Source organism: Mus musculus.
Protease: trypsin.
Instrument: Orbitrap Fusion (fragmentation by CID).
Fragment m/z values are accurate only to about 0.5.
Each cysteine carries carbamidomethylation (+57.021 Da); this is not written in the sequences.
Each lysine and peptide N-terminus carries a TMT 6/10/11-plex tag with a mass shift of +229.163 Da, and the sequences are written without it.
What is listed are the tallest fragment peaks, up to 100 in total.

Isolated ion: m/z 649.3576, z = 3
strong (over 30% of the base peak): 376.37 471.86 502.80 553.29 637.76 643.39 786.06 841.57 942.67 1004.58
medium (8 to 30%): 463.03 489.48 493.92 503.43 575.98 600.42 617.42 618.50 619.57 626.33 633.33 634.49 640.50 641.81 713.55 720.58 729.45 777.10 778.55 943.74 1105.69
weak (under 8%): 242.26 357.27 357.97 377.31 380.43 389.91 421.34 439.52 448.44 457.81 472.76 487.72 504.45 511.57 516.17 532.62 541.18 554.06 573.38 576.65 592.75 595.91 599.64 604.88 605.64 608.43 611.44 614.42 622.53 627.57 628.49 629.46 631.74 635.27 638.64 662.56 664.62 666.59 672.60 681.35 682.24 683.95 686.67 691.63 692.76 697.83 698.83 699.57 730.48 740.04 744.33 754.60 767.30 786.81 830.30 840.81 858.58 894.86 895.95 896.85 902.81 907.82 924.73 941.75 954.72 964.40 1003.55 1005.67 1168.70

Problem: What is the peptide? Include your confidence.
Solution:
  GEALLQTPECEIK: near certain

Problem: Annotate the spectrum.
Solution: y1 (376.37), y1 isotope (377.31), b7-18^2 (463.03), b7^2 (471.86), y2 (489.48), y6-18^2 (493.92), y6^2 (502.80), y7^2 (553.29), b9-18^2 (575.98), b4 (600.42), y8^2 (617.42), y3 (618.50), prec-18^3 (643.39), b5 (713.55), b11-18^2 (720.58), b11^2 (729.45), b12-18^2 (777.10), y4 (778.55), b12^2 (786.06), b6 (841.57), b7 (942.67), b7 isotope (943.74), y6 (1004.58), y6 isotope (1005.67), y7 (1105.69), b9 (1168.70)

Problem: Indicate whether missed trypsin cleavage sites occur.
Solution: Missed cleavages: none.

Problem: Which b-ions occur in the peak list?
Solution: b4, b5, b6, b7, b9, b11 and b12.